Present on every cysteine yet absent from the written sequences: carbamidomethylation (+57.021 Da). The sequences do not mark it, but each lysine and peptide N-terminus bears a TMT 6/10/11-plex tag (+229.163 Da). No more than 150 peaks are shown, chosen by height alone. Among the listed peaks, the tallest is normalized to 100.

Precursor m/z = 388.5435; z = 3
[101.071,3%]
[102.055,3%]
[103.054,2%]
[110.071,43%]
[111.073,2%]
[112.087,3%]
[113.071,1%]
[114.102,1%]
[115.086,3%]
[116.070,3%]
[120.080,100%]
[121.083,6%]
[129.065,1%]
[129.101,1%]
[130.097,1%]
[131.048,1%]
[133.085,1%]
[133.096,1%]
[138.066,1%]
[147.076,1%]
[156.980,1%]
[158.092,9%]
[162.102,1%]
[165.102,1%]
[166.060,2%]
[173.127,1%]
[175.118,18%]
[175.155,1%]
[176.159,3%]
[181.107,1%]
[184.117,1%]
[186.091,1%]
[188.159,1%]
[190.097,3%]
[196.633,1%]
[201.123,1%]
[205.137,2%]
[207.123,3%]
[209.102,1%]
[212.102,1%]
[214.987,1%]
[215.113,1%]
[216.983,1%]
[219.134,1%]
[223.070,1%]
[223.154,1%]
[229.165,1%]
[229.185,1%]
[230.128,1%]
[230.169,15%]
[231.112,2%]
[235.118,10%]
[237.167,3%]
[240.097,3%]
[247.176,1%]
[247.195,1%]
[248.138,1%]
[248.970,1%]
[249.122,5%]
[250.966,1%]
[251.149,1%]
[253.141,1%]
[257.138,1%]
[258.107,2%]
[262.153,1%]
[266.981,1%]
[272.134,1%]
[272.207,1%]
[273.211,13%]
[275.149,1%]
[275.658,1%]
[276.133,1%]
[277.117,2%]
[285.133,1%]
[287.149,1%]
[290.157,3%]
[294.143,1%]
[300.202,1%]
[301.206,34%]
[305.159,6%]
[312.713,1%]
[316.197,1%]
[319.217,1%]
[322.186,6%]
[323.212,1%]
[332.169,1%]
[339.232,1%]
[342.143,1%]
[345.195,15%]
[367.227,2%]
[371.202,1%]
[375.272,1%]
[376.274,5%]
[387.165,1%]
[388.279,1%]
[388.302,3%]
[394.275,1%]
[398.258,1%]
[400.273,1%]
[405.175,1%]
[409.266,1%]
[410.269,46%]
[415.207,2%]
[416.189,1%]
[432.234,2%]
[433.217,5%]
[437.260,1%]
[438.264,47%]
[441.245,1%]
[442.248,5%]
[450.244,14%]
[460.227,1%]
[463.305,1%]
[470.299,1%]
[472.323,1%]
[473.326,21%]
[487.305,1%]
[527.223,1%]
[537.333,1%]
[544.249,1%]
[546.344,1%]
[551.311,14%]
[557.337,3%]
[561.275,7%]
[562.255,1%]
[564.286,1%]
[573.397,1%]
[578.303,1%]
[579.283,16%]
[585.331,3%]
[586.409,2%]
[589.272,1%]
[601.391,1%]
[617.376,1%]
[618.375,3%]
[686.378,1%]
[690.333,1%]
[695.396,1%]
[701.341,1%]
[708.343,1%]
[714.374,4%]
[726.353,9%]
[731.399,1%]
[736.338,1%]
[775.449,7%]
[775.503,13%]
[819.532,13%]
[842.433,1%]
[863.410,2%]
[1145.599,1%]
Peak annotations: F immonium = 120.080; b2 = 438.264; a2 = 410.269; H immonium = 110.071; b1 = 301.206; y1 = 175.118; y4 = 579.283; cleaved tag = 230.169; y3 = 450.244; a1 = 273.211; y5 = 726.353; y1-NH3 = 158.092; y4-H2O = 561.275; y2-NH3 = 305.159; F immonium M+1 = 121.083; y2 = 322.186; y3-NH3 = 433.217; int FE-CO = 249.122; b4 = 714.374; a3 = 557.337; Q immonium = 101.071; b3 = 585.331; R-NH3 immonium = 112.087; E immonium = 102.055; int EQ-H2O = 240.097; y3-H2O = 432.234; int FE = 277.117; int EQ = 258.107; H immonium M+1 = 111.073; y6 = 863.410; y4-NH3 = 562.255; a4 = 686.378; int FEQ = 405.175; int QF-CO = 248.138; b5 = 842.433; int QF = 276.133; y5-H2O = 708.343; int FEQ-H2O = 387.165; int HF = 285.133; int HF-CO = 257.138
Peptide matches:
1) AHFEQFR: 0.99
Calculated monoisotopic mass: 1162.6086 Da | Mass error: +0.0 ppm | Backbone bonds with an ion: 6 of 6 | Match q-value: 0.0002 | Observed mass: 1162.609 Da | Residues the ladder does not order: none

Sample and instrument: Biological source: Nematostella vectensis. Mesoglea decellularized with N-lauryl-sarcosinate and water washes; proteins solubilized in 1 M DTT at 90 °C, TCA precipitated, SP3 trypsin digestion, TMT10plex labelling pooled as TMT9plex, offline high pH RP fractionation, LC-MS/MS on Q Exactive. Experimental condition: material: decellularized mesoglea (extracellular matrix). Digested with trypsin. Recorded on Q Exactive.